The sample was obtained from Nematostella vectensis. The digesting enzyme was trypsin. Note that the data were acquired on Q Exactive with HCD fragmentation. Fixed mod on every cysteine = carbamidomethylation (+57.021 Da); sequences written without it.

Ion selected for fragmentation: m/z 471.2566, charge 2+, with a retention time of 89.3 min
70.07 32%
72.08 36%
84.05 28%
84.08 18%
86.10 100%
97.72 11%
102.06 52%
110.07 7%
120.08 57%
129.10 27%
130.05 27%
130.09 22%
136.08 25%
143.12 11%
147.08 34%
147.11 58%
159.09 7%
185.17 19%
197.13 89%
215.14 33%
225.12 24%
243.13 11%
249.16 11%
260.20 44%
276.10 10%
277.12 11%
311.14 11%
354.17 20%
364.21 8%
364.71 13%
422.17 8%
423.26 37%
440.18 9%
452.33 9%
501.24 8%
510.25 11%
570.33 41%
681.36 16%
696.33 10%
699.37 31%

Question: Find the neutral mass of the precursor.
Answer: M = (m/z − 1.00728) × 2 = 940.499 Da.

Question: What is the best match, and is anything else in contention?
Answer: ELEFYIK (very strong, 99%)

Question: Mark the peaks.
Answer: 86.10 is imm. L/I | 147.11 is y_1 | 120.08 is imm. F | 102.06 is a_1 | 260.20 is y_2 | 570.33 is y_4 | 423.26 is y_3 | 215.14 is a_2 | 699.37 is y_5 | 84.05 is imm. E-H2O | 129.10 is y_1-H2O | 136.08 is imm. Y | 225.12 is b_2-H2O | 130.09 is y_1-NH3 | 354.17 is b_3-H2O | 84.08 is imm. K-NH3 | 681.36 is y_5-H2O | 243.13 is b_2 | 277.12 is internal EF | 311.14 is internal FY | 440.18 is internal EFY | 501.24 is b_4-H2O | 422.17 is internal EFY-H2O

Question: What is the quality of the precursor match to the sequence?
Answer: Theory gives m/z 471.2526; the error is then +8.6 ppm.

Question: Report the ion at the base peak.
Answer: That peak, m/z 86.10, is imm. L/I: the immonium ion of leucine or isoleucine.

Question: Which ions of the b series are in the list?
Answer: b2.

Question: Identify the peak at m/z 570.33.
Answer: Ion y_4 is the peak at m/z 570.33: the last 4 residues (FYIK), charge 1+.